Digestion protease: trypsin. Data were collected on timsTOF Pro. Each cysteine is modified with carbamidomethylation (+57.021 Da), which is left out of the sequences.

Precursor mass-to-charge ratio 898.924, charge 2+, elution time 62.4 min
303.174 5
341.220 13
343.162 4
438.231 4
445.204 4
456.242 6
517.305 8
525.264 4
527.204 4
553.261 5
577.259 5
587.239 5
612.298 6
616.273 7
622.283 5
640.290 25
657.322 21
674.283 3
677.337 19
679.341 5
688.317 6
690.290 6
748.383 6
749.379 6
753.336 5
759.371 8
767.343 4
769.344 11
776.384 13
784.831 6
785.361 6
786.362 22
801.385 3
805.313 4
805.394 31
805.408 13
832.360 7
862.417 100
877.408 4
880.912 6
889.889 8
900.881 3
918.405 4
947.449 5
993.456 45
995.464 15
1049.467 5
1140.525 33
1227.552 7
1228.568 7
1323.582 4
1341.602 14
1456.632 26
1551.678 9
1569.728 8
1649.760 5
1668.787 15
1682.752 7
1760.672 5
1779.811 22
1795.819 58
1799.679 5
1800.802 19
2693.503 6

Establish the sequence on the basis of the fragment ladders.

Precursor: m/z 898.924; charge: 2+; neutral mass: 1795.833 Da.

Reading the y ions from the C-terminus, with water plus a proton (19.018) as the start:
y2 303.174: +284.156 = possibly Q + R
y4 517.305: +214.131 = possibly L/I + T
y5 677.337: +160.032 = C(+57.02)
y6 748.383: +71.046 = A
y7 805.394: +57.011 = G
y8 862.417: +57.023 = G
y9 993.456: +131.039 = M
y10 1140.525: +147.069 = F
y11 1227.552: +87.027 = S
y12 1341.602: +114.050 = N
y13 1456.632: +115.030 = D
y14 1569.728: +113.096 = L/I
y15 1668.787: +99.059 = V
Going from the last y ion to the whole peptide (MH+): 128.05 = possibly Q, or A + G

Beginning at a proton (1.007), read the b ions from the N-terminus:
b? 341.220: +340.213 = a gap that this step does not resolve
b? 456.242: +115.022 = D
b? 657.322: +201.080 = possibly N + S
b? 1049.467: +392.145 = a gap that this step does not resolve

Combined: {128.05}VLDNSFMGGAC{214.131}{284.156}. These steps give only the mass of each gap. Read L as L or I.

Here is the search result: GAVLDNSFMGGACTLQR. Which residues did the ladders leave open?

GA accounts for the 128.05 gap (calc. 128.059).
TL accounts for the 214.131 gap (calc. 214.132).
QR accounts for the 284.156 gap (calc. 284.160).
Whole peptide: calculated 1795.835 Da, measured 1795.833.

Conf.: almost certain
Ions assigned: 303.174 (y2); 341.220 (b4); 343.162 (internal-LDN); 438.231 (b5-18); 456.242 (b5); 517.305 (y4); 553.261 (b6-17); 640.290 (b7-17); 657.322 (b7); 677.337 (y5); 748.383 (y6); 785.361 (y14^2); 805.394 (y7); 862.417 (y8); 918.405 (b9-17); 993.456 (y9); 1049.467 (b11); 1140.525 (y10); 1227.552 (y11); 1323.582 (y12-18); 1341.602 (y12); 1456.632 (y13); 1551.678 (y14-18); 1569.728 (y14); 1668.787 (y15)